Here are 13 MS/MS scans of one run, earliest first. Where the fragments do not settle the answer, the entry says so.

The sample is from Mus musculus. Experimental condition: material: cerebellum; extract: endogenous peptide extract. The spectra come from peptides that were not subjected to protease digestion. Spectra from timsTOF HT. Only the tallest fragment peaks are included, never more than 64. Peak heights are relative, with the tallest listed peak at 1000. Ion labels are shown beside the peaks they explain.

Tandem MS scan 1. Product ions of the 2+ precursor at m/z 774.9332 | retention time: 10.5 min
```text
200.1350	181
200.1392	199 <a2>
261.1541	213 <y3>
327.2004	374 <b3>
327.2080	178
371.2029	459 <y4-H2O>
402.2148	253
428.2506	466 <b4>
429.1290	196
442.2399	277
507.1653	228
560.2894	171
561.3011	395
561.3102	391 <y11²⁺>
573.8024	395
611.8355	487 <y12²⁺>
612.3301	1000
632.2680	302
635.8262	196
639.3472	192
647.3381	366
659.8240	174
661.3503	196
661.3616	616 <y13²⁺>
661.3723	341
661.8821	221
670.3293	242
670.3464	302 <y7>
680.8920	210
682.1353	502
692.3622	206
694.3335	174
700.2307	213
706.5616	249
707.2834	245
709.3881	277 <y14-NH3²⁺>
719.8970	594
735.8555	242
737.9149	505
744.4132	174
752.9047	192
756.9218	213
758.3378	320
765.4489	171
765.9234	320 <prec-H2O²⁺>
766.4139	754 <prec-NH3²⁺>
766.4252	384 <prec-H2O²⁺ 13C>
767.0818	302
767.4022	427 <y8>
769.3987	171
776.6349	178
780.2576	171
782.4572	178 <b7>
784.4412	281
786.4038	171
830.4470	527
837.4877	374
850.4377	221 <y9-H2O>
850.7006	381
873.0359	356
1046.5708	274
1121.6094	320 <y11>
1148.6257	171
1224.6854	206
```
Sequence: NIVTPRTPPPSQGKG, 0.90
Modifications: none

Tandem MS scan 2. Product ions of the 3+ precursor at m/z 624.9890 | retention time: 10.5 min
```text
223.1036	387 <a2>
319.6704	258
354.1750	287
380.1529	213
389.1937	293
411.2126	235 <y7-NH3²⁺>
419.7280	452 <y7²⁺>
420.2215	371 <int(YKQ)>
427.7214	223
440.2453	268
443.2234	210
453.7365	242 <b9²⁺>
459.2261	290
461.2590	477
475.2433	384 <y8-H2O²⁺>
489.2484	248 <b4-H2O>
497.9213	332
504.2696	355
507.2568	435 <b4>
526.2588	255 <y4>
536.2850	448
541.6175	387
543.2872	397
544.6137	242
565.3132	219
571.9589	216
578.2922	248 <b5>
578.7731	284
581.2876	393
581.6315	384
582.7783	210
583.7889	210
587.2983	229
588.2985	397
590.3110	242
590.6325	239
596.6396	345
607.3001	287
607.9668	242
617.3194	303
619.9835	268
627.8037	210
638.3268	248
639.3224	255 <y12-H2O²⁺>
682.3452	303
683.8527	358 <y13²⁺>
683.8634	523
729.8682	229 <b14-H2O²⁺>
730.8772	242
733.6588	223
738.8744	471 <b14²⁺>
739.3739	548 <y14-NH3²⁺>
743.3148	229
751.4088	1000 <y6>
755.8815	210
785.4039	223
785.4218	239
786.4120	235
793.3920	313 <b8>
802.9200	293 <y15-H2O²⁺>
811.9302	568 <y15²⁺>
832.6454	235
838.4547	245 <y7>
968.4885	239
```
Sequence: SYKQAGGTIESPKEHQL, 0.99
Modifications: none

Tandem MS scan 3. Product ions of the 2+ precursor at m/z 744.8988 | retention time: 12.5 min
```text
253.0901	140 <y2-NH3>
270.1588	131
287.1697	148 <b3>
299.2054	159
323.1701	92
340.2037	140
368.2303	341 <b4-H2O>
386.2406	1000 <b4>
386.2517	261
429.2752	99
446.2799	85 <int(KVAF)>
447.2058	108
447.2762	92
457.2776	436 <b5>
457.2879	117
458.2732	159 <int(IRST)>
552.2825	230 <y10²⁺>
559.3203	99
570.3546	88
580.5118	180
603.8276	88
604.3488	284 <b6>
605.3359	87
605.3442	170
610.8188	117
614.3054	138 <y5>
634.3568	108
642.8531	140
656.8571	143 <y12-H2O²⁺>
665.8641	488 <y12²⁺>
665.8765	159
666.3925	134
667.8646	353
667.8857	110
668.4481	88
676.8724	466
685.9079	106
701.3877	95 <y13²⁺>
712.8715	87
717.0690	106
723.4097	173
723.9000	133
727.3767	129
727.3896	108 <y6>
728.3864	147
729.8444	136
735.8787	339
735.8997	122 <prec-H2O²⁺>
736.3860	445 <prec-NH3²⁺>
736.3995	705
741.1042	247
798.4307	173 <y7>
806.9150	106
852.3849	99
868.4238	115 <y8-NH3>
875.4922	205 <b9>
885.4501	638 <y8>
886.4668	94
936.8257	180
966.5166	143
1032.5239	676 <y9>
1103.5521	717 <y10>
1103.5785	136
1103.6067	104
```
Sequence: SAKVAFSAIRSTNH, 0.99
Modifications: none

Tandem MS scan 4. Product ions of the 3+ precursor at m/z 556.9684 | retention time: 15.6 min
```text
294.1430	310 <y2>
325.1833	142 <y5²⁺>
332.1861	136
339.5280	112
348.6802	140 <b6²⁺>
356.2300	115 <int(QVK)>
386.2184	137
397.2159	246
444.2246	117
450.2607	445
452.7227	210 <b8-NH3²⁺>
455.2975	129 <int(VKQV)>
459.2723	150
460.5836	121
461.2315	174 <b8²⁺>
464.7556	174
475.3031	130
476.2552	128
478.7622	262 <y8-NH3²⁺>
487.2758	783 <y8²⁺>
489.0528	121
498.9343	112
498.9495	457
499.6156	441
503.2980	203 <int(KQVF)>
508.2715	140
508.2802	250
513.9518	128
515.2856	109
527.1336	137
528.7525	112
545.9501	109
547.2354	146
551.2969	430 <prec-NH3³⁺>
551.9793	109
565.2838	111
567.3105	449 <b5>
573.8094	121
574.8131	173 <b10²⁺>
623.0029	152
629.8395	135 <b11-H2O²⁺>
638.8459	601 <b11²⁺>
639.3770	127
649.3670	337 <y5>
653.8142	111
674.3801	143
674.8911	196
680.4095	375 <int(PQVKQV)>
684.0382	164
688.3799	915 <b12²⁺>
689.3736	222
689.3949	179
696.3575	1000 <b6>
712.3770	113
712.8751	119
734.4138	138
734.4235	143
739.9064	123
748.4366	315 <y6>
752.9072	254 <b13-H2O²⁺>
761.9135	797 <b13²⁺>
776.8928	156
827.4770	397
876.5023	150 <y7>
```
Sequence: AMKHVEPQVKQVFQ, 0.99
Modifications: none

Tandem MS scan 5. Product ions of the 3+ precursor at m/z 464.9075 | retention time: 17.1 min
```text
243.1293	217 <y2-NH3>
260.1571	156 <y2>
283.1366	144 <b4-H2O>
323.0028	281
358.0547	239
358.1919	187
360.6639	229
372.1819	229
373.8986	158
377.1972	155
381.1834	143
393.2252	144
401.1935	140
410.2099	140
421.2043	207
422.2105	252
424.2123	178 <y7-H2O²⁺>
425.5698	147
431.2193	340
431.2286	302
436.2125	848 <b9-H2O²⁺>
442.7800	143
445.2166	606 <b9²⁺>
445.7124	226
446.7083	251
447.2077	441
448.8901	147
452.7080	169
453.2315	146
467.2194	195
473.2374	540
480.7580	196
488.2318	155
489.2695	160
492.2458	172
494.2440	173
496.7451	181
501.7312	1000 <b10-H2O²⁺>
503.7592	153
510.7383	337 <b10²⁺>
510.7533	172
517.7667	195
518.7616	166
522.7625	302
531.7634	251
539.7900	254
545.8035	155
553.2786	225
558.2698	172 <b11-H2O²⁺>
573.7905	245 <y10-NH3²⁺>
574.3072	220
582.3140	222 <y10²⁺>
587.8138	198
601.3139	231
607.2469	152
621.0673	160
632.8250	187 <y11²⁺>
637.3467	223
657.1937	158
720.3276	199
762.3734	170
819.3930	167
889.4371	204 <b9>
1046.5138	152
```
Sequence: AGTAINHSHMLLQ, 0.90
Modifications: none

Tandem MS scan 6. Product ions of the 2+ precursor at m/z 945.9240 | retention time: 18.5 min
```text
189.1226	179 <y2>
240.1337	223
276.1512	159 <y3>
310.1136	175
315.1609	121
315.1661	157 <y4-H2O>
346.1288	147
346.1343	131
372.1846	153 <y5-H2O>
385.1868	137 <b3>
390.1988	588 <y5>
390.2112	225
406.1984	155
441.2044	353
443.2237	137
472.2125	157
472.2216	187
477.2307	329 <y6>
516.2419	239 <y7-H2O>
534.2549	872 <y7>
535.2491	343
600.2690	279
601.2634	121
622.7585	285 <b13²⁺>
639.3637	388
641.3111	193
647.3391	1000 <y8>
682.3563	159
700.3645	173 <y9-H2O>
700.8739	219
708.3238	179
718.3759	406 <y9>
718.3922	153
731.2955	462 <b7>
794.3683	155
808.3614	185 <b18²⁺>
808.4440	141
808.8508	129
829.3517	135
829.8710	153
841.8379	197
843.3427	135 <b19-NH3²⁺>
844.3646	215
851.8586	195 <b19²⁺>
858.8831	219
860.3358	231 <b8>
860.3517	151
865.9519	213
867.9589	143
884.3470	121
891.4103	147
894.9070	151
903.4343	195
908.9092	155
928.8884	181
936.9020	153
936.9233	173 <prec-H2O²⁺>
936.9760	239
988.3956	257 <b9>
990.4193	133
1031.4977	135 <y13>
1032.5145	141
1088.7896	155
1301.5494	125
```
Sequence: (+42.01)-ADRDSGSEQGGAALGSGGSLG, 0.99
Modifications: acetylation on the N-terminus

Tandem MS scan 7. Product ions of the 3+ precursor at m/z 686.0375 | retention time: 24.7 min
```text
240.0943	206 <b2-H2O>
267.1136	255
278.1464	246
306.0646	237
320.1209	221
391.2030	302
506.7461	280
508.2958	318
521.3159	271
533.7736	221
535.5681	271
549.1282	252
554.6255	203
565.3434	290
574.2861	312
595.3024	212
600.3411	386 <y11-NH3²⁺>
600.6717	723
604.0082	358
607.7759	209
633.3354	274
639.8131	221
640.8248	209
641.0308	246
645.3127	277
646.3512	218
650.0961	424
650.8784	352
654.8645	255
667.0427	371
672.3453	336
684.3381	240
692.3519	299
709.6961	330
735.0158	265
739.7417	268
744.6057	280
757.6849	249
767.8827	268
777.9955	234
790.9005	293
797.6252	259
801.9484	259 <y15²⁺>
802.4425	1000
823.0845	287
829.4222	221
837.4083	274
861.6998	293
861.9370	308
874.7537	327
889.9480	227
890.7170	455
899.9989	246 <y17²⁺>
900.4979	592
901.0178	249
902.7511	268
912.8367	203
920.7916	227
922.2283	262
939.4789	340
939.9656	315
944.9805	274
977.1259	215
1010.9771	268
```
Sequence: EQPVVDTATATEQAKQLVK, 0.60

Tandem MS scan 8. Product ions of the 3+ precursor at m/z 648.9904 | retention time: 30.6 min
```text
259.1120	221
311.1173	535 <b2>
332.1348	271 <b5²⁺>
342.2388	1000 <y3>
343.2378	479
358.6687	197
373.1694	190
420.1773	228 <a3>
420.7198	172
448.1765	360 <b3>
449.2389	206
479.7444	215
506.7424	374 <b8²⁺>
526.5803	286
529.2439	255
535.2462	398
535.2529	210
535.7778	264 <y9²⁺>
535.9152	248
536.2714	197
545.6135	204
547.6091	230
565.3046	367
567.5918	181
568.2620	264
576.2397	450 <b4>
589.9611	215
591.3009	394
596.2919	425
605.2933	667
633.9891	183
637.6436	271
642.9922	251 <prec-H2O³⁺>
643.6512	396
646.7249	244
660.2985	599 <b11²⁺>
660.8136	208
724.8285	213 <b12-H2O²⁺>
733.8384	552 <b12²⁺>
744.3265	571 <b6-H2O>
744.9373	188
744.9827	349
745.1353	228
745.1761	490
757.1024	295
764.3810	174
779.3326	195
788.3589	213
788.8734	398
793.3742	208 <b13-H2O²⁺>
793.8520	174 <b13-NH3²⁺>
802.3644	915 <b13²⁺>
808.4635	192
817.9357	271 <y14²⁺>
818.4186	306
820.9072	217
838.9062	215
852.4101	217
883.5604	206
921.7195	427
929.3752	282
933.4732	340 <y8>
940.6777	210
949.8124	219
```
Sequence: (+42.01)-MHHQSVLHSGYFHPLL, 0.99
Modifications: acetylation on the N-terminus

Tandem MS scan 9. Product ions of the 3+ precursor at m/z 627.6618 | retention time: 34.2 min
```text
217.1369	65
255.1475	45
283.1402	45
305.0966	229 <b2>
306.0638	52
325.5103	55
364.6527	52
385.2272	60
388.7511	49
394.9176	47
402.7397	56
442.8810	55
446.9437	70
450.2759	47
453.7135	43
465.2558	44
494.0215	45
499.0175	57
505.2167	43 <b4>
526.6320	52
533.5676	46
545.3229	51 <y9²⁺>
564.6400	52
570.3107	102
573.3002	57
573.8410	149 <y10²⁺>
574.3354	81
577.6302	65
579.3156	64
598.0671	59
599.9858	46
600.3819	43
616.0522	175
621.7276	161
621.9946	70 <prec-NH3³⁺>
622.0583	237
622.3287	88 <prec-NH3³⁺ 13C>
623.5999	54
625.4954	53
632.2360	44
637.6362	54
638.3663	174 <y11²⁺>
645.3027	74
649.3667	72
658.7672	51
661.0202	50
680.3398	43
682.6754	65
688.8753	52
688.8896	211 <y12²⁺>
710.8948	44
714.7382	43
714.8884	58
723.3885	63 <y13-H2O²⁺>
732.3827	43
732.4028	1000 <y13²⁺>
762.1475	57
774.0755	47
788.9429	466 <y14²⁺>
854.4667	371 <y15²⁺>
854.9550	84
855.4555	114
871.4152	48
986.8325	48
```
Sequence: (+42.01)-MMLSTEGREGFVVKVR, 0.90
Modifications: acetylation on the N-terminus

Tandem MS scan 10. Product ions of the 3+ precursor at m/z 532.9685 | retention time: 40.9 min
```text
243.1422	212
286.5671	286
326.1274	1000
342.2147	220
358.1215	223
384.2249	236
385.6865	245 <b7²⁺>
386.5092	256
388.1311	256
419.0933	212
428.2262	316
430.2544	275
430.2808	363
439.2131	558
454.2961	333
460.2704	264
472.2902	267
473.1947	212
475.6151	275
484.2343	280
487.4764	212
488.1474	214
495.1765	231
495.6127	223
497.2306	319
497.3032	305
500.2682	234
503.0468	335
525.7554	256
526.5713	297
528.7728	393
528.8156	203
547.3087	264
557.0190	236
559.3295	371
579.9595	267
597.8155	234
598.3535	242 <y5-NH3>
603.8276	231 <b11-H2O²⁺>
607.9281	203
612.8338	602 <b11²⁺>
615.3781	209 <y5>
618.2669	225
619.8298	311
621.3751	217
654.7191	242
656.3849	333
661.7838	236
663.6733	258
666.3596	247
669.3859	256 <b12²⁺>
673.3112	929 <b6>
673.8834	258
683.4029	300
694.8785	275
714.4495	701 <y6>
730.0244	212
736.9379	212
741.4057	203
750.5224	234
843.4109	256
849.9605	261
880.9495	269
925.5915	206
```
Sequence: SFMGHLPIVKNLLQ, 0.90
Modifications: none

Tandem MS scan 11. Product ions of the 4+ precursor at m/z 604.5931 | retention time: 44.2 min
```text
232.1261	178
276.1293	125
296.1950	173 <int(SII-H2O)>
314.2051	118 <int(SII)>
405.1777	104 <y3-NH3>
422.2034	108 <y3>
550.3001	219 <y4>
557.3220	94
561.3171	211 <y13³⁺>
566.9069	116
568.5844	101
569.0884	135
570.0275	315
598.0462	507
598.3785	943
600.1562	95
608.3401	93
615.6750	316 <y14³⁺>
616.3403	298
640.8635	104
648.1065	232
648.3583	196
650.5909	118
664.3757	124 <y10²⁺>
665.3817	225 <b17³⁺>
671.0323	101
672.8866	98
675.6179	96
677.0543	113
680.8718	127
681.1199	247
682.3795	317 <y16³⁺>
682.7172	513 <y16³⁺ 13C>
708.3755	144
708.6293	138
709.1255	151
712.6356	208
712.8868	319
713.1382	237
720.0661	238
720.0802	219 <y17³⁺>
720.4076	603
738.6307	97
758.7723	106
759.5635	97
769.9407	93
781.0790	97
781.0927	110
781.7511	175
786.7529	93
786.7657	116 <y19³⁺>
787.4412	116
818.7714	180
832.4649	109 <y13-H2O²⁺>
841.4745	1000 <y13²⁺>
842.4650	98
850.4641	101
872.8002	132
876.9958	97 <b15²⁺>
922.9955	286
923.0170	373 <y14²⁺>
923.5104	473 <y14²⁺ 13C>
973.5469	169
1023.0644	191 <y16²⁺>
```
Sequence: GSIITVYPKEIRTFFIKFQQ, 0.90
Modifications: none

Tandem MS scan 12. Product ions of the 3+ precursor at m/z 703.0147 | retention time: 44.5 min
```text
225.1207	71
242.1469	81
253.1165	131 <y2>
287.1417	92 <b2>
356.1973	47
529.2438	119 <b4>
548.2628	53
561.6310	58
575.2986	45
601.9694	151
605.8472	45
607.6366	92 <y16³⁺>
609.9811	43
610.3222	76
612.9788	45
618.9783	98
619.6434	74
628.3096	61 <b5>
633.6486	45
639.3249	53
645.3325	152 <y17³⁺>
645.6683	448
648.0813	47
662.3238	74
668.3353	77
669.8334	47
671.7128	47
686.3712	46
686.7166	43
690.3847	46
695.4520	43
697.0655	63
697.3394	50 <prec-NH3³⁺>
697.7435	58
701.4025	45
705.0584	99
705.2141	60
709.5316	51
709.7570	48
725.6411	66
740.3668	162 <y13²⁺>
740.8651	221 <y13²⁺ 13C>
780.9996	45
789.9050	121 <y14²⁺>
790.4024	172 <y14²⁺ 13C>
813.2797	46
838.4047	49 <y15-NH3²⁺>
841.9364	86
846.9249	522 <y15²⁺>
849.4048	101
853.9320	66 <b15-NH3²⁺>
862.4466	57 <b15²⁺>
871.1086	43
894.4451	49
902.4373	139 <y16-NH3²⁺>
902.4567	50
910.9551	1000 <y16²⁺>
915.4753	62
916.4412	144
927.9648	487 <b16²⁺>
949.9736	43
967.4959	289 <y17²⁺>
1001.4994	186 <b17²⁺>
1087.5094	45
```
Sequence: (+42.01)-MIQNVGNHLRRGFASMFS, 0.90
Modifications: acetylation on the N-terminus

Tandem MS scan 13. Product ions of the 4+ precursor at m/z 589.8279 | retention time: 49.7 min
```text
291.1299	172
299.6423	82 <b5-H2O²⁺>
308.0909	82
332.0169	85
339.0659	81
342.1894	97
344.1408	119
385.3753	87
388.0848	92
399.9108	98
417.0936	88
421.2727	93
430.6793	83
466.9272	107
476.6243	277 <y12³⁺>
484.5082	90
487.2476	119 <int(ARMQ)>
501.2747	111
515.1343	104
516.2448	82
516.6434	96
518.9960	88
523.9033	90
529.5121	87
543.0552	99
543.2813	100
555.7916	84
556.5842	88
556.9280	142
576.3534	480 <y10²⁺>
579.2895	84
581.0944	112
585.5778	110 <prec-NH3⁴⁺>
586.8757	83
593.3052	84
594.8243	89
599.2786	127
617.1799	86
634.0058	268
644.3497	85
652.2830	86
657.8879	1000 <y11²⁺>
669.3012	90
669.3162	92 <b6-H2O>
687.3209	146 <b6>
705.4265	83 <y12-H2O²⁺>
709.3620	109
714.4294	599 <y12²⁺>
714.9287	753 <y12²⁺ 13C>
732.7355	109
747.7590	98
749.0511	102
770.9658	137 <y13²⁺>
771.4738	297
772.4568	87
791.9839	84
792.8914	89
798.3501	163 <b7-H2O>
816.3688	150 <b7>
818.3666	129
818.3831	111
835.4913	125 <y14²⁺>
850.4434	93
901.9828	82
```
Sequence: EARMQAELLYALRAITRHLT, 0.90
Modifications: none